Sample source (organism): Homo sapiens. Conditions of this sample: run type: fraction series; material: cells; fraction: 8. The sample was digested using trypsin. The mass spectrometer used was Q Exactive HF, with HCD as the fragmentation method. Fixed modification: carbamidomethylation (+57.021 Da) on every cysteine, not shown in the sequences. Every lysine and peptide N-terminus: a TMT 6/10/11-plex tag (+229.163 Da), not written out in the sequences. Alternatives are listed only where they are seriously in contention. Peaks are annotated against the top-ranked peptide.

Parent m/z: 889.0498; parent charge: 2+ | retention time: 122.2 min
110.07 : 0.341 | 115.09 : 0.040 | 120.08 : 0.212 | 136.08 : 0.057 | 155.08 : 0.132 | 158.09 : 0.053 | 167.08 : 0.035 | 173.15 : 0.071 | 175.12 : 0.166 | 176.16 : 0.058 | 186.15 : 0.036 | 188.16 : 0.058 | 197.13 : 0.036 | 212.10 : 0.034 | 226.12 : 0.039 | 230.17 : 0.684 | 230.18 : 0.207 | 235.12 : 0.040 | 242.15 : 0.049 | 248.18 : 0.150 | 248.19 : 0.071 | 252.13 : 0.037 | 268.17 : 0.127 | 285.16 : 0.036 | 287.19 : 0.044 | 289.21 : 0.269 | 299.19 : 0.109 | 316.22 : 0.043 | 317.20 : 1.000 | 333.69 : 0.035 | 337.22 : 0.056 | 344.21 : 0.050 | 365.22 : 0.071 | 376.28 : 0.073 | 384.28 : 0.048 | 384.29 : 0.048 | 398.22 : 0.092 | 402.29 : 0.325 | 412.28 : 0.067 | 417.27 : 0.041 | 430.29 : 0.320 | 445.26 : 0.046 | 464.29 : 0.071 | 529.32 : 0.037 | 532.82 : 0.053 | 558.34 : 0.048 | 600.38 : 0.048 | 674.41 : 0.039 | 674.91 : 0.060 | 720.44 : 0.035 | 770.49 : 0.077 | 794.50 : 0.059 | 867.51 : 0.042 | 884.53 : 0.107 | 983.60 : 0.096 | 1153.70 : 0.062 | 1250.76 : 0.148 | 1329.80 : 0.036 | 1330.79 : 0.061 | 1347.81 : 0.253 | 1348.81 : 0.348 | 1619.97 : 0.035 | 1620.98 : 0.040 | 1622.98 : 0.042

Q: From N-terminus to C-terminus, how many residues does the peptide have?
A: It has 15 residues.

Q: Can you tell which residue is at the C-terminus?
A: Residue: arginine (R).

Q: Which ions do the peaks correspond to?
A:
175.12 → y1
600.38 → y5
770.49 → y7
884.53 → y8
983.60 → y9
1153.70 → y11
1250.76 → y12
1347.81 → y13
674.41 → y13²⁺
317.20 → b1
430.29 → b2
794.50 → b6
158.09 → y1-NH3
867.51 → y8-NH3
1330.79 → y13-NH3
412.28 → b2-H2O
289.21 → a1
402.29 → a2
155.08 → PG internal
242.15 → LQ internal
252.13 → PPG internal
268.17 → PGL internal
285.16 → NGL internal
365.22 → IPPG internal
464.29 → PPGLV internal
230.17 → whole tag
674.91 → y13²⁺ 13C
1348.81 → y13 13C

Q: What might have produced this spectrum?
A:
* SIPPGLVNGLALQLR (prob. 99%)